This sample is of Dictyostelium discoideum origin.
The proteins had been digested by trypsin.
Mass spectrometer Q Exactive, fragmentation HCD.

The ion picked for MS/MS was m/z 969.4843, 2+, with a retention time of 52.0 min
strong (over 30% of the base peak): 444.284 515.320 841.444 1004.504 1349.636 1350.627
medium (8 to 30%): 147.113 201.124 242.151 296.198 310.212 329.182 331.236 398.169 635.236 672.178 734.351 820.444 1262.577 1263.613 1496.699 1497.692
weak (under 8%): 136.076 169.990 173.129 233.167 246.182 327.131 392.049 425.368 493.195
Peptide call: LSLQFSEEYPNDAPTVK, very high
Chemical formula: C87H132N20O30
Theoretical neutral mass: 1936.9418 Da
Share of listed intensity explained: 70%
Bonds covered: 9 of 16
Taxon: Dictyostelium discoideum
Peak identities: 841.44 -> y8 | 444.28 -> y4 | 515.32 -> y5 | 1004.50 -> y9 | 1349.64 -> y12 | 201.12 -> b2 | 242.15 -> internal-LQ | 296.20 -> b3-H2O | 1496.70 -> y13 | 398.17 -> internal-PNDA | 329.18 -> internal-SLQ | 147.11 -> y1 | 493.20 -> internal-FSEE | 327.13 -> internal-PND | 173.13 -> a2 | 136.08 -> Y immonium | 246.18 -> y2